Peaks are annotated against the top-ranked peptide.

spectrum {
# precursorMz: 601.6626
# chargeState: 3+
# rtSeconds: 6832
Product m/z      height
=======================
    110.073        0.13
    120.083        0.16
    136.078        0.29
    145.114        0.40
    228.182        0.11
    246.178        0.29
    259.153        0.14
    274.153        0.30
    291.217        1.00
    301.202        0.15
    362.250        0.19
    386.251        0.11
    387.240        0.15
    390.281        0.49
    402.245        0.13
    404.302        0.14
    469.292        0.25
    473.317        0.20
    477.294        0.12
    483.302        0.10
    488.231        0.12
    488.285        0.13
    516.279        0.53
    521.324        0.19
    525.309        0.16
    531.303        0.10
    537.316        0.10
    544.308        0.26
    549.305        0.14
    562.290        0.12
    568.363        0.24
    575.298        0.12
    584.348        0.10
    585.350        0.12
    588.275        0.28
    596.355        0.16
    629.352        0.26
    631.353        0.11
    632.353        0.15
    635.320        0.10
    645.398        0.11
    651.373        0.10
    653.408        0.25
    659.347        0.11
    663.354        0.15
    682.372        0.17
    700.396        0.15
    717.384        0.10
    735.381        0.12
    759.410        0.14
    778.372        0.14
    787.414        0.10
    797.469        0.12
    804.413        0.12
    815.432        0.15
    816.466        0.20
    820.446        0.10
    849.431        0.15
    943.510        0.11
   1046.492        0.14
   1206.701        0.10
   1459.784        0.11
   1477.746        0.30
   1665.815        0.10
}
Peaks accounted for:
- y1, 291.217
- y2, 362.250
- y3, 525.309
- y4, 596.355
- y5, 759.410
- b4, 483.302
- b6, 653.408
- b7, 816.466
- Imm-Y, 136.078
What it could be: {"[iTRAQ4plex]-IPGAIGYVEYAYAK[iTRAQ4plex]": "very high"}
Molecular formula: C81[13C]6H131N17[15N]2O22 | Calculated mass: 1801.9858 Da | Mass error: -11.0 ppm | Explained intensity: 21% | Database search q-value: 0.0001 | Species: Acidithiobacillus ferrooxidans | Measured neutral mass: 1801.966 Da

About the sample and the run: Sample origin: Acidithiobacillus ferrooxidans ATCC 53993. Conditions of this sample: strain: ATCC 53993; material: cells; itraq mix: control (114), adapted to 100 mM CdSO4 (115), 60 min shock in 75 mM CdSO4 (116). enzyme=trypsin. Spectrometer: TripleTOF 5600.